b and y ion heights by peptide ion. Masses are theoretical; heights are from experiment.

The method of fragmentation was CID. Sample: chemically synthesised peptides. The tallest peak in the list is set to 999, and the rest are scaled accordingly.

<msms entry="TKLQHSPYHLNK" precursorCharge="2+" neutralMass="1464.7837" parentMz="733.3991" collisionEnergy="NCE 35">
<peaks>
  <pt Mz="230.150" ab="55" ion="b(2)"/>
  <pt Mz="261.156" ab="147" ion="y(2)"/>
  <pt Mz="343.234" ab="73" ion="b(3)"/>
  <pt Mz="374.240" ab="139" ion="y(3)"/>
  <pt Mz="471.293" ab="82" ion="b(4)"/>
  <pt Mz="478.253" ab="14" ion="b(8)(2+)"/>
  <pt Mz="498.257" ab="112" ion="y(8)(2+)"/>
  <pt Mz="511.299" ab="203" ion="y(4)"/>
  <pt Mz="546.783" ab="79" ion="b(9)(2+)"/>
  <pt Mz="562.286" ab="21" ion="y(9)(2+)"/>
  <pt Mz="603.325" ab="128" ion="b(10)(2+)"/>
  <pt Mz="608.352" ab="523" ion="b(5)"/>
  <pt Mz="618.828" ab="432" ion="y(10)(2+)"/>
  <pt Mz="660.346" ab="999" ion="b(11)(2+)"/>
  <pt Mz="674.362" ab="84" ion="y(5)"/>
  <pt Mz="682.875" ab="82" ion="y(11)(2+)"/>
  <pt Mz="695.383" ab="539" ion="b(6)"/>
  <pt Mz="771.415" ab="476" ion="y(6)"/>
  <pt Mz="792.436" ab="13" ion="b(7)"/>
  <pt Mz="858.447" ab="649" ion="y(7)"/>
  <pt Mz="955.500" ab="173" ion="b(8)"/>
  <pt Mz="995.506" ab="426" ion="y(8)"/>
  <pt Mz="1092.558" ab="295" ion="b(9)"/>
  <pt Mz="1123.564" ab="150" ion="y(9)"/>
  <pt Mz="1205.643" ab="350" ion="b(10)"/>
  <pt Mz="1236.648" ab="163" ion="y(10)"/>
  <pt Mz="1319.686" ab="27" ion="b(11)"/>
  <pt Mz="1364.743" ab="2" ion="y(11)"/>
</peaks>
</msms>

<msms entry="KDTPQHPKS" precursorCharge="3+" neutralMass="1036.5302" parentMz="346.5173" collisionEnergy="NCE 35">
<peaks>
  <pt Mz="106.050" ab="103" ion="y(1)"/>
  <pt Mz="173.092" ab="97" ion="b(3)(2+)"/>
  <pt Mz="221.618" ab="24" ion="b(4)(2+)"/>
  <pt Mz="234.145" ab="193" ion="y(2)"/>
  <pt Mz="234.632" ab="326" ion="y(4)(2+)"/>
  <pt Mz="244.129" ab="201" ion="b(2)"/>
  <pt Mz="298.661" ab="371" ion="y(5)(2+)"/>
  <pt Mz="331.198" ab="999" ion="y(3)"/>
  <pt Mz="347.188" ab="292" ion="y(6)(2+)"/>
  <pt Mz="354.177" ab="171" ion="b(6)(2+)"/>
  <pt Mz="397.711" ab="280" ion="y(7)(2+)"/>
  <pt Mz="402.704" ab="208" ion="b(7)(2+)"/>
  <pt Mz="442.230" ab="84" ion="b(4)"/>
  <pt Mz="455.225" ab="903" ion="y(8)(2+)"/>
  <pt Mz="466.751" ab="492" ion="b(8)(2+)"/>
  <pt Mz="468.257" ab="418" ion="y(4)"/>
  <pt Mz="570.288" ab="128" ion="b(5)"/>
  <pt Mz="596.315" ab="110" ion="y(5)"/>
  <pt Mz="693.368" ab="180" ion="y(6)"/>
  <pt Mz="707.347" ab="48" ion="b(6)"/>
  <pt Mz="804.400" ab="19" ion="b(7)"/>
</peaks>
</msms>

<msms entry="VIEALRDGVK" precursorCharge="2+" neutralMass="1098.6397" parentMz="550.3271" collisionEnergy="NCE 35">
<peaks>
  <pt Mz="213.160" ab="162" ion="b(2)"/>
  <pt Mz="246.181" ab="19" ion="y(2)"/>
  <pt Mz="287.669" ab="1" ion="y(5)(2+)"/>
  <pt Mz="303.203" ab="581" ion="y(3)"/>
  <pt Mz="342.202" ab="72" ion="b(3)"/>
  <pt Mz="344.211" ab="4" ion="y(6)(2+)"/>
  <pt Mz="379.730" ab="109" ion="y(7)(2+)"/>
  <pt Mz="399.229" ab="6" ion="b(7)(2+)"/>
  <pt Mz="413.239" ab="67" ion="b(4)"/>
  <pt Mz="418.230" ab="85" ion="y(4)"/>
  <pt Mz="427.740" ab="20" ion="b(8)(2+)"/>
  <pt Mz="444.251" ab="495" ion="y(8)(2+)"/>
  <pt Mz="477.274" ab="11" ion="b(9)(2+)"/>
  <pt Mz="500.793" ab="451" ion="y(9)(2+)"/>
  <pt Mz="526.324" ab="20" ion="b(5)"/>
  <pt Mz="574.331" ab="153" ion="y(5)"/>
  <pt Mz="682.425" ab="92" ion="b(6)"/>
  <pt Mz="687.415" ab="209" ion="y(6)"/>
  <pt Mz="758.452" ab="414" ion="y(7)"/>
  <pt Mz="797.452" ab="972" ion="b(7)"/>
  <pt Mz="854.473" ab="121" ion="b(8)"/>
  <pt Mz="887.495" ab="999" ion="y(8)"/>
  <pt Mz="953.541" ab="547" ion="b(9)"/>
  <pt Mz="1000.579" ab="35" ion="y(9)"/>
</peaks>
</msms>

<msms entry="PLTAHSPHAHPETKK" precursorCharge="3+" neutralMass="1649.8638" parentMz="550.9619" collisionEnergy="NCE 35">
<peaks>
  <pt Mz="211.144" ab="77" ion="b(2)"/>
  <pt Mz="275.208" ab="5" ion="y(2)"/>
  <pt Mz="312.192" ab="40" ion="b(3)"/>
  <pt Mz="376.255" ab="42" ion="y(3)"/>
  <pt Mz="383.229" ab="36" ion="b(4)"/>
  <pt Mz="405.727" ab="33" ion="y(7)(2+)"/>
  <pt Mz="421.219" ab="15" ion="b(8)(2+)"/>
  <pt Mz="456.738" ab="94" ion="b(9)(2+)"/>
  <pt Mz="474.257" ab="76" ion="y(8)(2+)"/>
  <pt Mz="505.298" ab="21" ion="y(4)"/>
  <pt Mz="520.288" ab="91" ion="b(5)"/>
  <pt Mz="525.267" ab="150" ion="b(10)(2+)"/>
  <pt Mz="566.299" ab="56" ion="y(10)(2+)"/>
  <pt Mz="602.351" ab="69" ion="y(5)"/>
  <pt Mz="607.320" ab="30" ion="b(6)"/>
  <pt Mz="634.828" ab="211" ion="y(11)(2+)"/>
  <pt Mz="638.315" ab="110" ion="b(12)(2+)"/>
  <pt Mz="688.839" ab="13" ion="b(13)(2+)"/>
  <pt Mz="704.373" ab="24" ion="b(7)"/>
  <pt Mz="720.871" ab="999" ion="y(13)(2+)"/>
  <pt Mz="739.410" ab="26" ion="y(6)"/>
  <pt Mz="752.886" ab="383" ion="b(14)(2+)"/>
  <pt Mz="777.413" ab="39" ion="y(14)(2+)"/>
  <pt Mz="810.447" ab="14" ion="y(7)"/>
  <pt Mz="841.432" ab="16" ion="b(8)"/>
  <pt Mz="912.469" ab="10" ion="b(9)"/>
  <pt Mz="1044.558" ab="39" ion="y(9)"/>
  <pt Mz="1049.528" ab="28" ion="b(10)"/>
</peaks>
</msms>

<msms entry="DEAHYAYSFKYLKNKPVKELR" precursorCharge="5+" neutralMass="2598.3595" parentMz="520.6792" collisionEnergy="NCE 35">
<peaks>
  <pt Mz="175.119" ab="74" ion="y(1)"/>
  <pt Mz="182.452" ab="55" ion="y(4)(3+)"/>
  <pt Mz="209.126" ab="318" ion="y(3)(2+)"/>
  <pt Mz="215.475" ab="16" ion="y(5)(3+)"/>
  <pt Mz="227.090" ab="51" ion="b(4)(2+)"/>
  <pt Mz="245.077" ab="762" ion="b(2)"/>
  <pt Mz="273.174" ab="43" ion="y(4)(2+)"/>
  <pt Mz="288.203" ab="559" ion="y(2)"/>
  <pt Mz="290.524" ab="51" ion="y(7)(3+)"/>
  <pt Mz="308.622" ab="28" ion="b(5)(2+)"/>
  <pt Mz="316.114" ab="46" ion="b(3)"/>
  <pt Mz="322.708" ab="15" ion="y(5)(2+)"/>
  <pt Mz="344.140" ab="103" ion="b(6)(2+)"/>
  <pt Mz="408.931" ab="48" ion="y(10)(3+)"/>
  <pt Mz="417.246" ab="403" ion="y(3)"/>
  <pt Mz="425.672" ab="120" ion="b(7)(2+)"/>
  <pt Mz="435.282" ab="141" ion="y(7)(2+)"/>
  <pt Mz="453.173" ab="226" ion="b(4)"/>
  <pt Mz="459.203" ab="54" ion="b(11)(3+)"/>
  <pt Mz="463.286" ab="495" ion="y(11)(3+)"/>
  <pt Mz="492.303" ab="824" ion="y(8)(2+)"/>
  <pt Mz="496.898" ab="168" ion="b(12)(3+)"/>
  <pt Mz="539.596" ab="162" ion="b(13)(3+)"/>
  <pt Mz="542.722" ab="148" ion="b(9)(2+)"/>
  <pt Mz="545.341" ab="234" ion="y(4)"/>
  <pt Mz="555.007" ab="999" ion="y(13)(3+)"/>
  <pt Mz="556.351" ab="615" ion="y(9)(2+)"/>
  <pt Mz="577.611" ab="97" ion="b(14)(3+)"/>
  <pt Mz="606.770" ab="148" ion="b(10)(2+)"/>
  <pt Mz="612.893" ab="485" ion="y(10)(2+)"/>
  <pt Mz="616.236" ab="155" ion="b(5)"/>
  <pt Mz="620.309" ab="142" ion="b(15)(3+)"/>
  <pt Mz="644.409" ab="92" ion="y(5)"/>
  <pt Mz="662.051" ab="905" ion="y(16)(3+)"/>
  <pt Mz="685.683" ab="225" ion="b(17)(3+)"/>
  <pt Mz="687.273" ab="519" ion="b(6)"/>
  <pt Mz="688.301" ab="302" ion="b(11)(2+)"/>
  <pt Mz="694.425" ab="786" ion="y(11)(2+)"/>
  <pt Mz="728.381" ab="163" ion="b(18)(3+)"/>
  <pt Mz="741.462" ab="343" ion="y(6)"/>
  <pt Mz="744.843" ab="50" ion="b(12)(2+)"/>
  <pt Mz="758.472" ab="73" ion="y(12)(2+)"/>
  <pt Mz="762.092" ab="72" ion="y(18)(3+)"/>
  <pt Mz="771.395" ab="12" ion="b(19)(3+)"/>
  <pt Mz="808.891" ab="82" ion="b(13)(2+)"/>
  <pt Mz="828.785" ab="7" ion="y(20)(3+)"/>
  <pt Mz="850.337" ab="114" ion="b(7)"/>
  <pt Mz="865.912" ab="22" ion="b(14)(2+)"/>
  <pt Mz="869.557" ab="25" ion="y(7)"/>
  <pt Mz="875.522" ab="40" ion="y(14)(2+)"/>
  <pt Mz="937.369" ab="25" ion="b(8)"/>
  <pt Mz="957.054" ab="26" ion="y(15)(2+)"/>
  <pt Mz="978.486" ab="1" ion="b(16)(2+)"/>
  <pt Mz="983.600" ab="22" ion="y(8)"/>
  <pt Mz="1074.104" ab="2" ion="y(17)(2+)"/>
  <pt Mz="1084.437" ab="15" ion="b(9)"/>
  <pt Mz="1111.695" ab="1" ion="y(9)"/>
  <pt Mz="1142.634" ab="1" ion="y(18)(2+)"/>
  <pt Mz="1156.589" ab="1" ion="b(19)(2+)"/>
  <pt Mz="1212.532" ab="2" ion="b(10)"/>
  <pt Mz="1242.674" ab="1" ion="y(20)(2+)"/>
  <pt Mz="1488.679" ab="2" ion="b(12)"/>
</peaks>
</msms>

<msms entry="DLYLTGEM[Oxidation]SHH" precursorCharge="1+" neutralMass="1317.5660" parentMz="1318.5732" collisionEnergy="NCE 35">
<peaks>
  <pt Mz="380.168" ab="67" ion="y(3)"/>
  <pt Mz="392.182" ab="27" ion="b(3)"/>
  <pt Mz="505.266" ab="33" ion="b(4)"/>
  <pt Mz="527.203" ab="292" ion="y(4)"/>
  <pt Mz="606.313" ab="152" ion="b(5)"/>
  <pt Mz="656.246" ab="166" ion="y(5)"/>
  <pt Mz="663.335" ab="98" ion="b(6)"/>
  <pt Mz="713.267" ab="467" ion="y(6)"/>
  <pt Mz="792.377" ab="430" ion="b(7)"/>
  <pt Mz="814.315" ab="540" ion="y(7)"/>
  <pt Mz="927.399" ab="490" ion="y(8)"/>
  <pt Mz="939.413" ab="225" ion="b(8)"/>
  <pt Mz="1026.445" ab="369" ion="b(9)"/>
  <pt Mz="1090.462" ab="258" ion="y(9)"/>
  <pt Mz="1163.504" ab="999" ion="b(10)"/>
  <pt Mz="1203.546" ab="455" ion="y(10)"/>
</peaks>
</msms>

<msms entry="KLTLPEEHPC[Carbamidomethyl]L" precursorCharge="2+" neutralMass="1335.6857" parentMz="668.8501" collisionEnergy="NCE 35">
<peaks>
  <pt Mz="242.186" ab="55" ion="b(2)"/>
  <pt Mz="292.133" ab="75" ion="y(2)"/>
  <pt Mz="328.147" ab="3" ion="y(5)(2+)"/>
  <pt Mz="343.234" ab="25" ion="b(3)"/>
  <pt Mz="389.185" ab="623" ion="y(3)"/>
  <pt Mz="406.232" ab="1" ion="b(7)(2+)"/>
  <pt Mz="441.195" ab="26" ion="y(7)(2+)"/>
  <pt Mz="456.318" ab="223" ion="b(4)"/>
  <pt Mz="474.761" ab="22" ion="b(8)(2+)"/>
  <pt Mz="497.737" ab="12" ion="y(8)(2+)"/>
  <pt Mz="523.287" ab="14" ion="b(9)(2+)"/>
  <pt Mz="526.244" ab="36" ion="y(4)"/>
  <pt Mz="548.261" ab="1" ion="y(9)(2+)"/>
  <pt Mz="553.371" ab="8" ion="b(5)"/>
  <pt Mz="603.303" ab="225" ion="b(10)(2+)"/>
  <pt Mz="604.803" ab="28" ion="y(10)(2+)"/>
  <pt Mz="655.287" ab="103" ion="y(5)"/>
  <pt Mz="682.413" ab="72" ion="b(6)"/>
  <pt Mz="784.329" ab="22" ion="y(6)"/>
  <pt Mz="811.456" ab="82" ion="b(7)"/>
  <pt Mz="881.382" ab="924" ion="y(7)"/>
  <pt Mz="948.515" ab="999" ion="b(8)"/>
  <pt Mz="994.466" ab="135" ion="y(8)"/>
  <pt Mz="1045.568" ab="16" ion="b(9)"/>
  <pt Mz="1095.514" ab="332" ion="y(9)"/>
  <pt Mz="1205.598" ab="1" ion="b(10)"/>
  <pt Mz="1208.598" ab="202" ion="y(10)"/>
</peaks>
</msms>

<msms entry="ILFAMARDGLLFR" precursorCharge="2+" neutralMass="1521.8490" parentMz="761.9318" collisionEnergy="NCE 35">
<peaks>
  <pt Mz="227.175" ab="21" ion="b(2)"/>
  <pt Mz="322.187" ab="44" ion="y(2)"/>
  <pt Mz="374.244" ab="33" ion="b(3)"/>
  <pt Mz="402.233" ab="3" ion="b(7)(2+)"/>
  <pt Mz="435.271" ab="42" ion="y(3)"/>
  <pt Mz="438.756" ab="4" ion="y(7)(2+)"/>
  <pt Mz="445.281" ab="24" ion="b(4)"/>
  <pt Mz="459.747" ab="4" ion="b(8)(2+)"/>
  <pt Mz="474.275" ab="28" ion="y(8)(2+)"/>
  <pt Mz="488.258" ab="15" ion="b(9)(2+)"/>
  <pt Mz="548.355" ab="33" ion="y(4)"/>
  <pt Mz="575.313" ab="33" ion="y(10)(2+)"/>
  <pt Mz="576.321" ab="22" ion="b(5)"/>
  <pt Mz="601.342" ab="14" ion="b(11)(2+)"/>
  <pt Mz="605.377" ab="999" ion="y(5)"/>
  <pt Mz="647.359" ab="24" ion="b(6)"/>
  <pt Mz="648.848" ab="52" ion="y(11)(2+)"/>
  <pt Mz="674.876" ab="6" ion="b(12)(2+)"/>
  <pt Mz="705.390" ab="31" ion="y(12)(2+)"/>
  <pt Mz="720.404" ab="144" ion="y(6)"/>
  <pt Mz="803.460" ab="73" ion="b(7)"/>
  <pt Mz="876.505" ab="10" ion="y(7)"/>
  <pt Mz="918.487" ab="899" ion="b(8)"/>
  <pt Mz="947.542" ab="16" ion="y(8)"/>
  <pt Mz="975.508" ab="48" ion="b(9)"/>
  <pt Mz="1078.583" ab="7" ion="y(9)"/>
  <pt Mz="1088.592" ab="104" ion="b(10)"/>
  <pt Mz="1149.620" ab="35" ion="y(10)"/>
  <pt Mz="1201.676" ab="124" ion="b(11)"/>
  <pt Mz="1296.688" ab="6" ion="y(11)"/>
  <pt Mz="1348.745" ab="181" ion="b(12)"/>
</peaks>
</msms>

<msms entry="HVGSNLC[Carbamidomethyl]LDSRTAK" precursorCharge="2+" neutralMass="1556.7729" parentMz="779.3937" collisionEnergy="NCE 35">
<peaks>
  <pt Mz="237.135" ab="156" ion="b(2)"/>
  <pt Mz="294.156" ab="26" ion="b(3)"/>
  <pt Mz="319.198" ab="26" ion="y(3)"/>
  <pt Mz="381.188" ab="35" ion="b(4)"/>
  <pt Mz="384.677" ab="10" ion="b(7)(2+)"/>
  <pt Mz="441.219" ab="5" ion="b(8)(2+)"/>
  <pt Mz="475.299" ab="34" ion="y(4)"/>
  <pt Mz="495.231" ab="38" ion="b(5)"/>
  <pt Mz="532.282" ab="19" ion="y(9)(2+)"/>
  <pt Mz="542.248" ab="10" ion="b(10)(2+)"/>
  <pt Mz="562.331" ab="819" ion="y(5)"/>
  <pt Mz="589.303" ab="48" ion="y(10)(2+)"/>
  <pt Mz="608.315" ab="150" ion="b(6)"/>
  <pt Mz="620.299" ab="50" ion="b(11)(2+)"/>
  <pt Mz="661.330" ab="370" ion="y(12)(2+)"/>
  <pt Mz="670.822" ab="146" ion="b(12)(2+)"/>
  <pt Mz="677.358" ab="106" ion="y(6)"/>
  <pt Mz="706.341" ab="581" ion="b(13)(2+)"/>
  <pt Mz="710.864" ab="575" ion="y(13)(2+)"/>
  <pt Mz="768.346" ab="54" ion="b(7)"/>
  <pt Mz="790.442" ab="93" ion="y(7)"/>
  <pt Mz="881.430" ab="82" ion="b(8)"/>
  <pt Mz="950.472" ab="200" ion="y(8)"/>
  <pt Mz="996.457" ab="999" ion="b(9)"/>
  <pt Mz="1063.556" ab="143" ion="y(9)"/>
  <pt Mz="1083.489" ab="22" ion="b(10)"/>
  <pt Mz="1177.599" ab="83" ion="y(10)"/>
  <pt Mz="1239.590" ab="37" ion="b(11)"/>
  <pt Mz="1264.631" ab="71" ion="y(11)"/>
  <pt Mz="1321.653" ab="909" ion="y(12)"/>
  <pt Mz="1340.638" ab="21" ion="b(12)"/>
  <pt Mz="1411.675" ab="25" ion="b(13)"/>
  <pt Mz="1420.721" ab="64" ion="y(13)"/>
</peaks>
</msms>

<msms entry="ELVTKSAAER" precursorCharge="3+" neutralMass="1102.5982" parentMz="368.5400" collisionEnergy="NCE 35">
<peaks>
  <pt Mz="152.584" ab="2" ion="y(2)(2+)"/>
  <pt Mz="175.119" ab="16" ion="y(1)"/>
  <pt Mz="188.103" ab="141" ion="y(3)(2+)"/>
  <pt Mz="223.622" ab="53" ion="y(4)(2+)"/>
  <pt Mz="243.134" ab="19" ion="b(2)"/>
  <pt Mz="267.138" ab="50" ion="y(5)(2+)"/>
  <pt Mz="286.176" ab="3" ion="b(5)(2+)"/>
  <pt Mz="304.162" ab="94" ion="y(2)"/>
  <pt Mz="329.692" ab="1" ion="b(6)(2+)"/>
  <pt Mz="331.185" ab="286" ion="y(6)(2+)"/>
  <pt Mz="342.202" ab="71" ion="b(3)"/>
  <pt Mz="375.199" ab="524" ion="y(3)"/>
  <pt Mz="381.709" ab="999" ion="y(7)(2+)"/>
  <pt Mz="431.243" ab="391" ion="y(8)(2+)"/>
  <pt Mz="443.250" ab="1" ion="b(4)"/>
  <pt Mz="446.236" ab="106" ion="y(4)"/>
  <pt Mz="487.785" ab="3" ion="y(9)(2+)"/>
  <pt Mz="533.268" ab="32" ion="y(5)"/>
  <pt Mz="571.345" ab="2" ion="b(5)"/>
  <pt Mz="762.410" ab="1" ion="y(7)"/>
</peaks>
</msms>

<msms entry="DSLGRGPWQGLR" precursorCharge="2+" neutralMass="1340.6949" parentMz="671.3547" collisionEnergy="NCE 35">
<peaks>
  <pt Mz="203.066" ab="1" ion="b(2)"/>
  <pt Mz="288.203" ab="4" ion="y(2)"/>
  <pt Mz="316.150" ab="2" ion="b(3)"/>
  <pt Mz="342.177" ab="1" ion="b(7)(2+)"/>
  <pt Mz="345.224" ab="14" ion="y(3)"/>
  <pt Mz="373.172" ab="3" ion="b(4)"/>
  <pt Mz="378.711" ab="1" ion="y(6)(2+)"/>
  <pt Mz="407.222" ab="2" ion="y(7)(2+)"/>
  <pt Mz="435.217" ab="2" ion="b(8)(2+)"/>
  <pt Mz="473.283" ab="13" ion="y(4)"/>
  <pt Mz="485.272" ab="9" ion="y(8)(2+)"/>
  <pt Mz="499.246" ab="5" ion="b(9)(2+)"/>
  <pt Mz="513.783" ab="11" ion="y(9)(2+)"/>
  <pt Mz="527.757" ab="12" ion="b(10)(2+)"/>
  <pt Mz="529.273" ab="39" ion="b(5)"/>
  <pt Mz="570.325" ab="15" ion="y(10)(2+)"/>
  <pt Mz="584.299" ab="4" ion="b(11)(2+)"/>
  <pt Mz="586.294" ab="20" ion="b(6)"/>
  <pt Mz="613.841" ab="999" ion="y(11)(2+)"/>
  <pt Mz="659.362" ab="4" ion="y(5)"/>
  <pt Mz="683.347" ab="2" ion="b(7)"/>
  <pt Mz="756.415" ab="34" ion="y(6)"/>
  <pt Mz="813.437" ab="118" ion="y(7)"/>
  <pt Mz="869.426" ab="16" ion="b(8)"/>
  <pt Mz="969.538" ab="4" ion="y(8)"/>
  <pt Mz="997.485" ab="26" ion="b(9)"/>
  <pt Mz="1026.559" ab="2" ion="y(9)"/>
  <pt Mz="1054.506" ab="16" ion="b(10)"/>
  <pt Mz="1139.643" ab="15" ion="y(10)"/>
  <pt Mz="1167.591" ab="42" ion="b(11)"/>
</peaks>
</msms>